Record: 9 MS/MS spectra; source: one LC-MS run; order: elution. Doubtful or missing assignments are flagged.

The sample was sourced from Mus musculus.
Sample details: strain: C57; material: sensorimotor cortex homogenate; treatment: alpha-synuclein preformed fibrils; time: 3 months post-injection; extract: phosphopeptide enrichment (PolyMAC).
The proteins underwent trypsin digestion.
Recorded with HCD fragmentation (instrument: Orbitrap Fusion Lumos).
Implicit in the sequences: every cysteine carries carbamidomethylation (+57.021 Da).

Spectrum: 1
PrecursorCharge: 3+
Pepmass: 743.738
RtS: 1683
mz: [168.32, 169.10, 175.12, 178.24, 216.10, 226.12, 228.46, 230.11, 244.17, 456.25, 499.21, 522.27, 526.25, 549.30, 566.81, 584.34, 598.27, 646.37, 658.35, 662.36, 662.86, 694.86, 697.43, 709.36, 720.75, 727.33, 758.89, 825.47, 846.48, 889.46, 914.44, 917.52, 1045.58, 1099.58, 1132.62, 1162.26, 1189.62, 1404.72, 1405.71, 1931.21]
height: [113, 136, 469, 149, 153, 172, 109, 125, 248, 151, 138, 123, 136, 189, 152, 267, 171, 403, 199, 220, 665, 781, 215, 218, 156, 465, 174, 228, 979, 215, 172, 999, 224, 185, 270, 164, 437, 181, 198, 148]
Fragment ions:
m/z 175.12: y1
m/z 216.10: internal QS
m/z 230.11: internal QT
m/z 549.30: b11²⁺
m/z 566.81: y11²⁺
m/z 584.34: b6
m/z 697.43: b7
m/z 825.47: b8
m/z 846.48: y8
m/z 917.52: y9
m/z 1045.58: y10
m/z 1132.62: y11
m/z 1189.62: y12
m/z 1404.72: y14
m/z 1405.71: y14 iso1
Suggested sequence: KAAAELLQSQGSQAGGSQTLKR - fairly confident

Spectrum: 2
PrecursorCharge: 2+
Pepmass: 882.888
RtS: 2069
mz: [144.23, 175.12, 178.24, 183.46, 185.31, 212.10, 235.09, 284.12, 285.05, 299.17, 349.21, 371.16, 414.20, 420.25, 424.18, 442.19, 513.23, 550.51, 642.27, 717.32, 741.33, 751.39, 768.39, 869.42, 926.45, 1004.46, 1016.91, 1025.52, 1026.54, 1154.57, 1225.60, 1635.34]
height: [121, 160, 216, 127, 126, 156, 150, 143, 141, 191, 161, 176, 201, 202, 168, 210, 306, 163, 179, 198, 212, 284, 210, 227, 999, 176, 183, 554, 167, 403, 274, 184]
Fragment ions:
m/z 284.12: b3-H2O
m/z 349.21: y3
m/z 420.25: y4
m/z 442.19: b5-H3PO4
m/z 513.23: b6-H3PO4
m/z 642.27: b7-H3PO4
m/z 741.33: b8-H3PO4
m/z 768.39: y7
m/z 869.42: y8
m/z 926.45: y9
m/z 1025.52: y10
m/z 1154.57: y11
m/z 1225.60: y12
Suggested sequence: DSVS(ph)AAEVGTGQYATTK - tentative; or DS(ph)VSAAEVGTGQYATTK - tentative
These differ only in where the modification sits.

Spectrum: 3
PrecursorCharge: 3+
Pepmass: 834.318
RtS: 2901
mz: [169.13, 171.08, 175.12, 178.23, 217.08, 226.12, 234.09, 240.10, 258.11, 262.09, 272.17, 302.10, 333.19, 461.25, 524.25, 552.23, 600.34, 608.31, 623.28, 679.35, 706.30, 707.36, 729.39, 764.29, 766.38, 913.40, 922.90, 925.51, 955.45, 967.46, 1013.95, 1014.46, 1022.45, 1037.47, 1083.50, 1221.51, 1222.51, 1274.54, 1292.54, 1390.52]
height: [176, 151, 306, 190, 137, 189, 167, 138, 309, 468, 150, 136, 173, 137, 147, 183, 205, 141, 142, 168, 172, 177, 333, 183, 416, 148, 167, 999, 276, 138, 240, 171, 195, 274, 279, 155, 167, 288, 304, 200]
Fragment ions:
m/z 175.12: y1
m/z 234.09: a2
m/z 262.09: b2
m/z 302.10: internal GED
m/z 333.19: y3
m/z 461.25: y4
m/z 608.31: y5
m/z 679.35: y6
m/z 764.29: y14-H3PO4²⁺
m/z 766.38: y7
m/z 1037.47: y10-H3PO4
m/z 1390.52: y13-H3PO4
Suggested sequence: TCSLGEDIHAS(ph)DSS(ph)DSAFQSAR - tentative; or TCSLGEDIHAS(ph)DS(ph)SDSAFQSAR - doubtful; or TCSLGEDIHASDS(ph)S(ph)DSAFQSAR - doubtful
These differ only in where the modification sits.

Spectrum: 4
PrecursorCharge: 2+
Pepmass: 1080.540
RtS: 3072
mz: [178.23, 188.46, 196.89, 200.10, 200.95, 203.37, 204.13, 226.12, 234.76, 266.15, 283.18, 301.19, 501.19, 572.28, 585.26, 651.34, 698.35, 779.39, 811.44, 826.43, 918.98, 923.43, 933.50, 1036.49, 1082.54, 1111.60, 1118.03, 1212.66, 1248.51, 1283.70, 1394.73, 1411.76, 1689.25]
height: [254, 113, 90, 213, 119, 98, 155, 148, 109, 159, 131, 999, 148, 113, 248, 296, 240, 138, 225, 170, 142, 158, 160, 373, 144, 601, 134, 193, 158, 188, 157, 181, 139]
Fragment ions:
m/z 200.10: b2
m/z 204.13: y2
m/z 283.18: y3-H2O
m/z 301.19: y3
m/z 651.34: b7-H3PO4
m/z 1111.60: y12
m/z 1212.66: y13
m/z 1283.70: y14
m/z 1394.73: y15-NH3
m/z 1411.76: y15
Suggested sequence: AQSVS(ph)PVQATPSGGSAQLLPGK - leaning; or AQS(ph)VSPVQATPSGGSAQLLPGK - doubtful
These differ only in where the modification sits.

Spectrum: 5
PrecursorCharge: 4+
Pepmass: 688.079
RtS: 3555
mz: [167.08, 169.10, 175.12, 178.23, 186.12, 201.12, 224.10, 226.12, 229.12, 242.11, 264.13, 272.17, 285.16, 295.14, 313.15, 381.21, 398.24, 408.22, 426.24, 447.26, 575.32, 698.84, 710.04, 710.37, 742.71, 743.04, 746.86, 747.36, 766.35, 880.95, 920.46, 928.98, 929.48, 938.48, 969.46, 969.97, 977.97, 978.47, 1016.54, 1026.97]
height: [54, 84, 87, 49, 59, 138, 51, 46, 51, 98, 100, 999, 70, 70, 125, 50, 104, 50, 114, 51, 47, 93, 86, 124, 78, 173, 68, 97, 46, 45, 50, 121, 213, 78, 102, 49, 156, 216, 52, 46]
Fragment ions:
m/z 169.10: internal PA
m/z 175.12: y1
m/z 201.12: internal SI
m/z 224.10: b3-H2O
m/z 226.12: internal GPA
m/z 229.12: internal ID
m/z 242.11: b3
m/z 272.17: y2
m/z 285.16: a4
m/z 295.14: b4-H2O
m/z 313.15: b4
m/z 398.24: a5
m/z 408.22: b5-H2O
m/z 426.24: b5
m/z 747.36: b15-H2O²⁺
Suggested sequence: SGPALPPEGTLARS(ph)PSIDS(ph)IQKDPR - doubtful; or SGPALPPEGTLARS(ph)PS(ph)IDSIQKDPR - doubtful; or SGPALPPEGT(ph)LARS(ph)PSIDSIQKDPR - doubtful; or SGPALPPEGTLARSPS(ph)IDS(ph)IQKDPR - doubtful
These differ only in where the modification sits.

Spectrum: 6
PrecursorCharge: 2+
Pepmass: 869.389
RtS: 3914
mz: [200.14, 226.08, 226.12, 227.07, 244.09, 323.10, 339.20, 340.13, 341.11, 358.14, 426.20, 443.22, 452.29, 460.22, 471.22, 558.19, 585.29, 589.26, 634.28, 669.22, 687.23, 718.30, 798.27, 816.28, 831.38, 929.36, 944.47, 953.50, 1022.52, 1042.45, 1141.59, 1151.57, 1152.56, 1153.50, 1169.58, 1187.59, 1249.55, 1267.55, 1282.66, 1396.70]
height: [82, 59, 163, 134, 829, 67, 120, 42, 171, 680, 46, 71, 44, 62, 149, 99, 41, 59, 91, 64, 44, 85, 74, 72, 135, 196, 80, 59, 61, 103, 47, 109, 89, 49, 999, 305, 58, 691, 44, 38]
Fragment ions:
m/z 226.08: b2-H2O
m/z 226.12: internal PQ
m/z 227.07: b2-NH3
m/z 244.09: b2
m/z 339.20: internal LPQ
m/z 340.13: b3-H2O
m/z 341.11: b3-NH3
m/z 358.14: b3
m/z 443.22: a4
m/z 452.29: internal LPQI
m/z 460.22: y4-H3PO4
m/z 471.22: b4
m/z 558.19: y4
m/z 585.29: y10-H3PO4²⁺
m/z 589.26: y5-H3PO4
m/z 634.28: y10²⁺
m/z 669.22: y5-H2O
m/z 687.23: y5
m/z 718.30: y6-H3PO4
m/z 798.27: y6-H2O
m/z 816.28: y6
m/z 831.38: y7-H3PO4
m/z 929.36: y7
m/z 944.47: y8-H3PO4
m/z 1042.45: y8
m/z 1169.58: y10-H3PO4
m/z 1249.55: y10-H2O
m/z 1267.55: y10
m/z 1282.66: y11-H3PO4
m/z 1396.70: y12-H3PO4
Suggested sequence: DQNLPQILEESRS(ph)E - leaning; or DQNLPQILEES(ph)RSE - doubtful
These differ only in where the modification sits.

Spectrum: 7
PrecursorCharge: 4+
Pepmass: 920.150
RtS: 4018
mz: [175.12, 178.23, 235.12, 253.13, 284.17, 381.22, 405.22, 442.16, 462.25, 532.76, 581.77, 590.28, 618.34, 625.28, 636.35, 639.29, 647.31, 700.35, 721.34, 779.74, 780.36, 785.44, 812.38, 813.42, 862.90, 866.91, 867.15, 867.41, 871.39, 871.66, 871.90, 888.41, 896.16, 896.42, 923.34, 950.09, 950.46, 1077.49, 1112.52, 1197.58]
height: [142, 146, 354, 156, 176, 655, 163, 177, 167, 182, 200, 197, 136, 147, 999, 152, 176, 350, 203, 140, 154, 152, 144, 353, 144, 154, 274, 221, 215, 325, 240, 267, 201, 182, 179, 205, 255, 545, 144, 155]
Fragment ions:
m/z 235.12: internal HP
m/z 284.17: y2
m/z 381.22: y3
m/z 405.22: b3
m/z 442.16: internal PNDD
m/z 532.76: b9-H3PO4²⁺
m/z 590.28: b10-H3PO4²⁺
m/z 618.34: y6-H2O
m/z 636.35: y6
m/z 647.31: b11-H3PO4²⁺
m/z 700.35: b6-H3PO4
m/z 813.42: b7-H3PO4
m/z 1077.49: y10
Suggested sequence: FRTPS(ph)ELHNDNFSLS(ph)TIAEGSHPNDDPSAPHK - doubtful; or FRTPS(ph)ELHNDNFSLSTIAEGS(ph)HPNDDPSAPHK - doubtful; or FRTPS(ph)ELHNDNFS(ph)LSTIAEGSHPNDDPSAPHK - doubtful; or FRTPS(ph)ELHNDNFSLST(ph)IAEGSHPNDDPSAPHK - doubtful
These differ only in where the modification sits.

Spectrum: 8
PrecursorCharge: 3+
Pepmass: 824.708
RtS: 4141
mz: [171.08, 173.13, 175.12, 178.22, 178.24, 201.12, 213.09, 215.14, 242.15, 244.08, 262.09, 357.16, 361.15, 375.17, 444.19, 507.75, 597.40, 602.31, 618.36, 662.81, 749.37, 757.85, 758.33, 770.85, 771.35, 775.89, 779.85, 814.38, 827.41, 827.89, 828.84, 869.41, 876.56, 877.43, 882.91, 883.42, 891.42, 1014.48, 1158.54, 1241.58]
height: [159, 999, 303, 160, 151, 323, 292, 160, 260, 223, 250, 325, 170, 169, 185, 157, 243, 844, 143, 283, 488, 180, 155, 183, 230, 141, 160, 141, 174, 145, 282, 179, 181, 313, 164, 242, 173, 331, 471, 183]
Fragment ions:
m/z 173.13: a2
m/z 175.12: y1
m/z 201.12: b2
m/z 215.14: internal TL
m/z 242.15: internal LQ
m/z 244.08: internal CT-H2O
m/z 262.09: internal CT
m/z 357.16: internal ICT-H2O
m/z 361.15: b3
m/z 375.17: internal ICT
m/z 444.19: b4-H2O
m/z 507.75: y8²⁺
m/z 602.31: y5
m/z 749.37: y6
m/z 779.85: y14-H3PO4²⁺
m/z 828.84: y14²⁺
m/z 877.43: y7
m/z 1014.48: y8
m/z 1158.54: y10
m/z 1241.58: y11-H3PO4
Suggested sequence: SICTLQITDTT(ph)GSHQFPAMQR - tentative; or SICTLQIT(ph)DTTGSHQFPAMQR - doubtful; or SICTLQITDT(ph)TGSHQFPAMQR - doubtful
These differ only in where the modification sits.

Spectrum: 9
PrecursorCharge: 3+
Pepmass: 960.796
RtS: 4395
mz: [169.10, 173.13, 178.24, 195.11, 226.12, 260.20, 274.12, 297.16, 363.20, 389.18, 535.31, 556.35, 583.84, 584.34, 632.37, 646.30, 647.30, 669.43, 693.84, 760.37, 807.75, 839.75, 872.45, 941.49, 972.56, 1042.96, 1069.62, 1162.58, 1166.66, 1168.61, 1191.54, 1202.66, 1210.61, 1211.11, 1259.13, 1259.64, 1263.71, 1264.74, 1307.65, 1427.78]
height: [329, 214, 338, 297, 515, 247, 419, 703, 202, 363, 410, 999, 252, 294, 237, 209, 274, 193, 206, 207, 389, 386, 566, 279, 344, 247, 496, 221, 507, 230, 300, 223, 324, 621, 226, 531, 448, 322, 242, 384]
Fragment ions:
m/z 260.20: y2
m/z 274.12: b2
m/z 556.35: y5
m/z 669.43: y6
m/z 1202.66: y10
m/z 1427.78: y12
Suggested sequence: LCY(ph)NSNHENLKPQYLEQLPAQLK - leaning; or LCYNS(ph)NHENLKPQYLEQLPAQLK - doubtful
These differ only in where the modification sits.